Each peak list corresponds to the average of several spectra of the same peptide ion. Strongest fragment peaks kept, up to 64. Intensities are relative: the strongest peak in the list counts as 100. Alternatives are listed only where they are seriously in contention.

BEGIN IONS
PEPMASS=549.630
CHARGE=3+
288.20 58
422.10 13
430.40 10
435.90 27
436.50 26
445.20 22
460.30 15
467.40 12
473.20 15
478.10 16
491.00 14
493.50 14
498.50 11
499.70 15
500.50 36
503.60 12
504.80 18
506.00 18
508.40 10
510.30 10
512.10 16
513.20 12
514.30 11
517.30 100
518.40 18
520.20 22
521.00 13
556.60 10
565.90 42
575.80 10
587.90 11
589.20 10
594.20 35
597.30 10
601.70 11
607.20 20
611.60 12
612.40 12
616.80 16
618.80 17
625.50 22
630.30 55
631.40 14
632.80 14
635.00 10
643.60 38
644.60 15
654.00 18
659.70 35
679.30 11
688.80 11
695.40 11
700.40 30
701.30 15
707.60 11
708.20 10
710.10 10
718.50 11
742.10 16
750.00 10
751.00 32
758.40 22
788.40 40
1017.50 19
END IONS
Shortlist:
* NPQSPTYTQLGVLTK (secure)
Mods: none
Share of listed intensity explained: 47%
Backbone bonds with an ion: 10 of 14
From protein: Ribosome biogenesis protein nsa2 (nsa2, Q9UU79)
Protein's organism: Schizosaccharomyces pombe
Peak labels: 430.40 is y8++ | 445.20 is b8++ | 460.30 is y4 | 500.50 is b9-H2O++ | 512.10 is y9++ | 517.30 is y5 | 518.40 is y5 iso1 | 565.90 is b10++ | 594.20 is b11++ | 607.20 is b6-H2O | 612.40 is y6-H2O | 630.30 is y6 | 631.40 is y6 iso1 | 643.60 is b12++ | 700.40 is b13++ | 718.50 is y13++ | 751.00 is b14++ | 758.40 is y7 | 788.40 is b7 | 1017.50 is b9

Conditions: The sample comes from Schizosaccharomyces pombe. Fragmented by CID. Fragments were measured at unit resolution, so match them within 0.5 m/z.